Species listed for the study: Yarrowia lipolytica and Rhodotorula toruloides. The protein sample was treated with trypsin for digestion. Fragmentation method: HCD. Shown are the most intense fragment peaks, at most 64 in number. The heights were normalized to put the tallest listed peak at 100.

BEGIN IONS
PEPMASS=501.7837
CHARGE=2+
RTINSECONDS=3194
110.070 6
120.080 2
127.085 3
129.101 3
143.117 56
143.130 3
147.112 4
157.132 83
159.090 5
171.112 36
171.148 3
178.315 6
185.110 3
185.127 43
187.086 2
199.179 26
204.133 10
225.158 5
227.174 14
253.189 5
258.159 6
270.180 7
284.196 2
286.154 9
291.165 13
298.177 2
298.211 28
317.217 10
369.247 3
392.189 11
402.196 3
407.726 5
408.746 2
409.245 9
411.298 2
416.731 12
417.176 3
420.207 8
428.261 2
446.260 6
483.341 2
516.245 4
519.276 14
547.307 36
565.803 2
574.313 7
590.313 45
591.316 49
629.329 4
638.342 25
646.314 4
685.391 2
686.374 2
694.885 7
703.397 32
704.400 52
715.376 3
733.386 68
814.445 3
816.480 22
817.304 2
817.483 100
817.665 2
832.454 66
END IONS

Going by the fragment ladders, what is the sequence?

The precursor has m/z 501.7837 and charge 2+, which gives a neutral mass of 1001.553 Da.

y series read C-terminus first; origin at water plus a proton (19.018):
y1 147.112: +128.094 = K
y2 204.133: +57.021 = G
y3 317.217: +113.084 = L/I
y4 446.260: +129.043 = E
y5 547.307: +101.047 = T
y6 733.386: +186.079 = W
y7 832.454: +99.068 = V
Gap from the last y ion to MH+: 170.11 = a gap that could be A + V, or G + L/I

b ladder from the N-terminus, baseline proton = 1.007:
b2 171.112: +170.105 = a gap that could be A + V, or G + L/I
b3 270.180: +99.068 = V

Reading, N- to C-terminus: {170.105}VWTELGK (unresolved stretches are given as masses). Leu and Ile weigh the same, so both are written L.

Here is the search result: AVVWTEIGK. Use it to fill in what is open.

Gap 170.105 -> AV (170.106)
Whole peptide: calculated 1001.555 Da, measured 1001.553.

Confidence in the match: 0.99
Annotation: y1-H2O (129.10) | a2 (143.12) | y1 (147.11) | W immonium (159.09) | b2 (171.11) | y2 (204.13) | b3 (270.18) | y3 (317.22) | y7-H2O^2 (407.73) | y7^2 (416.73) | int WTE (417.18) | y4 (446.26) | int VWTE (516.25) | y5 (547.31) | y6-H2O (715.38) | y6 (733.39) | y7-H2O (814.45) | y7 (832.45)